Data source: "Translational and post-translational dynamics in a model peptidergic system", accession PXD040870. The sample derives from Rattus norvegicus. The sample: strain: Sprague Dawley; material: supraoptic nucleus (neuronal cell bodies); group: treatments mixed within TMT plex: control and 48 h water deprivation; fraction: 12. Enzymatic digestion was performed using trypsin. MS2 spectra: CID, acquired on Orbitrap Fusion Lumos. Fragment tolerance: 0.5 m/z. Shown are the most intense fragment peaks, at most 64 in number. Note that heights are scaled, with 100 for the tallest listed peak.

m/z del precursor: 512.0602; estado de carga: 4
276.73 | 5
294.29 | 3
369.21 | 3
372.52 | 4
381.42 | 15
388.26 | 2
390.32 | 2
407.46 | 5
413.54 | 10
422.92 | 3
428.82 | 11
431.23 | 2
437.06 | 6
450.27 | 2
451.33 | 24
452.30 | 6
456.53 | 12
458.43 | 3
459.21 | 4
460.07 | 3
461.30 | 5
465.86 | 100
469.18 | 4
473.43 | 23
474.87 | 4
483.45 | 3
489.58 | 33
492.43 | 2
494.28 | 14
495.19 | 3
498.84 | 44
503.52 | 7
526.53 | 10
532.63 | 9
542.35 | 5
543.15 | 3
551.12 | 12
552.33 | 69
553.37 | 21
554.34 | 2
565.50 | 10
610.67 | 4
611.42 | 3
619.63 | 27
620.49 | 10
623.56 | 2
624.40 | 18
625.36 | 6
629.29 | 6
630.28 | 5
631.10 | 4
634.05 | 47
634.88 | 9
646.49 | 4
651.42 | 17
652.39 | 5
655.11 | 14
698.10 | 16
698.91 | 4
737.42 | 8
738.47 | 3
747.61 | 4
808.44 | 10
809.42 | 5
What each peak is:
465.86,b(10)^3
552.33,y(2)
634.05,b(9)^2
498.84,b(11)^3
619.63,y(8)^2
451.33,y(1)
473.43,b(6)^2
553.37,y(2)+i
624.40,b(3)
651.42,y(3)
698.10,b(10)^2
655.11,y(9)^2
551.12,y(7)^2
808.44,b(5)
413.54,y(8)^3
565.50,b(8)^2
532.63,b(12)^3
737.42,b(4)
625.36,b(3)+i
452.30,y(1)+i
809.42,b(5)+i
652.39,y(3)+i
461.30,b(2)
738.47,b(4)+i
Putative IDs:
* [TMTpro]-VGYLAHAIHQVTK[TMTpro]	99%
PTMs: a TMTpro tag on the N-terminus and a TMTpro tag on K13 | Calculated mass: 2044.2079 Da | Mass error: +1.9 ppm | Matched intensity: 68% | Bond coverage: 10 of 12 | Neutral mass: 2044.212 Da | Specificity: one end was not made by the enzyme